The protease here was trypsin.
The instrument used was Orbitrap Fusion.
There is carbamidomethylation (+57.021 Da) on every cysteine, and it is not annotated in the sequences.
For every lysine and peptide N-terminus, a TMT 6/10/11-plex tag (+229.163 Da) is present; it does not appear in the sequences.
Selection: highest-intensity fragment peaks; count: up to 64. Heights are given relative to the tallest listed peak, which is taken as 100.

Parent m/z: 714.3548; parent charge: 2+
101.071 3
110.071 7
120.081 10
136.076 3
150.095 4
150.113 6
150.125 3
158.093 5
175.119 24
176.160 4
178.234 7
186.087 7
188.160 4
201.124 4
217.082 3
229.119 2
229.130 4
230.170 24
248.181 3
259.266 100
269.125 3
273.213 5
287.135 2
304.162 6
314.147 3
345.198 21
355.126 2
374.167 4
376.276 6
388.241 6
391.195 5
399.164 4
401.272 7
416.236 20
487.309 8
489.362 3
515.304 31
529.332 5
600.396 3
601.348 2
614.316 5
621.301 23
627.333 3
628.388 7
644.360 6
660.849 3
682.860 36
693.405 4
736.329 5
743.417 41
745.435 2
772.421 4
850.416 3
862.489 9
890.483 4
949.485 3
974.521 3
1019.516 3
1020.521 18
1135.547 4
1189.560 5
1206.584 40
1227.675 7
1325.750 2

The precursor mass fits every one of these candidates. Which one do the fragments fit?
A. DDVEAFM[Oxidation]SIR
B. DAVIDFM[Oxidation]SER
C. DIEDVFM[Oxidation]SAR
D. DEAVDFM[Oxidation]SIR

B: DAVIDFM[Oxidation]SER. Count the b and y ions that match: 2 for A, 9 for B, 3 for C and 2 for D.

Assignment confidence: 99%
Marked peaks:
- F immonium, 120.081
- y1-NH3, 158.093
- y1, 175.119
- intact tag, 230.170
- y2-NH3, 287.135
- y2, 304.162
- b1, 345.198
- y3-NH3, 374.167
- a2, 388.241
- y3, 391.195
- b2, 416.236
- a3, 487.309
- b3, 515.304
- a4, 600.396
- y5-CH4SO, 621.301
- b4, 628.388
- y6-CH4SO, 736.329
- b5, 743.417
- a6, 862.489
- b6, 890.483
- b7-H2O, 1019.516